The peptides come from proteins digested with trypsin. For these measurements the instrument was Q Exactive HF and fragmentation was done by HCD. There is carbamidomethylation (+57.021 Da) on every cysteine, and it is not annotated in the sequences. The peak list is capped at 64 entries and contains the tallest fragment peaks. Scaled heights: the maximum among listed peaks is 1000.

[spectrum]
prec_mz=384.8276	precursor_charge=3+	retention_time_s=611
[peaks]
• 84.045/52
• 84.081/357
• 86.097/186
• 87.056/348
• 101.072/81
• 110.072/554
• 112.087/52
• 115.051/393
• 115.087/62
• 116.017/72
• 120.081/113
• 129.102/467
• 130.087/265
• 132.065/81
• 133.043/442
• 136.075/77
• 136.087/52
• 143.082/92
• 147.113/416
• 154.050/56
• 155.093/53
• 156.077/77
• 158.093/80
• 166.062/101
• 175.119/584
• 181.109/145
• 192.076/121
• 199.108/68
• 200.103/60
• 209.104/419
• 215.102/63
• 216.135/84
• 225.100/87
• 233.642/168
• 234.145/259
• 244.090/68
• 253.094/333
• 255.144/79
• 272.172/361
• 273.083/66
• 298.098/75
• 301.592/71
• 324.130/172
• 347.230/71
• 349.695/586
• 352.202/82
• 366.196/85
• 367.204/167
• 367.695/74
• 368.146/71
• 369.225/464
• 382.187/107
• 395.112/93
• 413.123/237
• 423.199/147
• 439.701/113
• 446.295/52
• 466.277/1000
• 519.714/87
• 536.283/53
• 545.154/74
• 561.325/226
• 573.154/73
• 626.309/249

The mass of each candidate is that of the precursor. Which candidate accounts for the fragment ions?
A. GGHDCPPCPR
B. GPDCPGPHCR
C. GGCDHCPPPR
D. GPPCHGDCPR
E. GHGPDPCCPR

GGCDHCPPPR (C).

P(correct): 99%
Fragment ions:
| m/z | ion |
|---|---|
| 175.119 | y1 +R |
| 272.172 | y2 +P |
| 369.225 | y3 +P |
| 466.277 | y4 +P |
| 233.642 | y4^2 |
| 626.309 | y5 +C |
| 382.187 | y6^2 +H |
| 439.701 | y7^2 +D |
| 519.714 | y8^2 +C |
| 115.051 | b2 +GG |
| 158.093 | y1-NH3 |
| 255.144 | y2-NH3 |
| 352.202 | y3-NH3 |
| 87.056 | a2 |
| 413.123 | internal CDH |
| 573.154 | internal CDHC |
| 110.072 | imm. H |
| 112.087 | imm. R-NH3 |
| 133.043 | imm. C(cam) |
Probable co-eluting peptide: AHDVLSK/2 at m/z 385.21, with y1 147.113, b2 209.104, y2 234.145, b3 324.130, y3 347.230, b4 423.199, y4 446.295, b5 536.283, y5 561.325